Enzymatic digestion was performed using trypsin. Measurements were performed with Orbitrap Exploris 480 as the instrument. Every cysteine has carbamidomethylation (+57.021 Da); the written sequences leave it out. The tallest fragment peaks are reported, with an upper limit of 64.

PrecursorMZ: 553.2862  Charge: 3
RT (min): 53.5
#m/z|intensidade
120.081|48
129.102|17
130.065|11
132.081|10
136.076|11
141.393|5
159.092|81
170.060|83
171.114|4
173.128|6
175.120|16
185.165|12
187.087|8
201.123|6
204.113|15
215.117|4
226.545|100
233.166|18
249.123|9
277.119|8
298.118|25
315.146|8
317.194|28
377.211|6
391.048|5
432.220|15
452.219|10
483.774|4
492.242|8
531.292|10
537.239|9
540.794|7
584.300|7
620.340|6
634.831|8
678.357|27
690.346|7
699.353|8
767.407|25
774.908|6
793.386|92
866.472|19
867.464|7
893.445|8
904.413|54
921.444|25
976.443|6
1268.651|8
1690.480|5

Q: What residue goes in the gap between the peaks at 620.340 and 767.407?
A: A residue mass of 147.068, that of phenylalanine (F), matches the observed gap of 147.067.

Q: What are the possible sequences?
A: IFETSDVVFKDTTR
How sure: 99%
Could also be: none close

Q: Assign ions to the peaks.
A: 120.081 is F immonium; 767.407 is y(6); 866.472 is y(7); 233.166 is a(2); 175.120 is y(1); 492.242 is y(4); 699.353 is y(12)^2+; 634.831 is y(11)^2+; 1268.651 is y(11); 584.300 is y(10)^2+; 690.346 is y(12)-H2O^2+; 540.794 is y(9)^2+; 377.211 is y(3); 620.340 is y(5)
Likely also present: WQDFVDAAR [z=2] - 315.146 is b(2); 317.194 is y(3); 432.220 is y(4); 531.292 is y(5); 678.357 is y(6); 793.386 is y(7); 921.444 is y(8)